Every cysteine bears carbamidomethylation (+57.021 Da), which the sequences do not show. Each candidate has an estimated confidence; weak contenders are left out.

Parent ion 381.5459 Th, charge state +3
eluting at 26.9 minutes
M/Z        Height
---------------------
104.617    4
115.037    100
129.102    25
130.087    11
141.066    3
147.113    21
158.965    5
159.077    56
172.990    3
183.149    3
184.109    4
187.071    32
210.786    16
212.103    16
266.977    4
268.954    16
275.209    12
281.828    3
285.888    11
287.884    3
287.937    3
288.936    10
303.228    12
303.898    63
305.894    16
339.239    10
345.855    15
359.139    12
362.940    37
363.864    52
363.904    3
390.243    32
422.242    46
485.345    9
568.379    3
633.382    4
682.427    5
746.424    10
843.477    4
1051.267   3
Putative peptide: DALPNM(ox)PIKK (very strong)
Modified residues: oxidation on M6
Elemental formula: C50H87N13O15S
Theoretical neutral mass: 1141.6165 Da
Protein: Large ribosomal subunit protein uL14 (rplN, P73310)
Assigned peaks:
- 129.102: y1-18
- 130.087: y1-17
- 147.113: y1
- 159.077: a2
- 187.071: b2
- 275.209: y2
- 281.828: y7^3
- 339.239: PIK internal
- 359.139: PNM(ox) internal
- 390.243: y7-64^2
- 422.242: y7^2
- 485.345: y4
- 568.379: y5-64
- 682.427: y6-64
- 746.424: y6
- 843.477: y7

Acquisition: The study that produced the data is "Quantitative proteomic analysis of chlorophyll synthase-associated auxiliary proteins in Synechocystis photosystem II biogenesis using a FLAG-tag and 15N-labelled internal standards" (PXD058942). In terms of species, the sample is from Synechocystis sp. PCC 6803. Cleavage enzyme: trypsin. Instrument for these spectra: Q Exactive HF.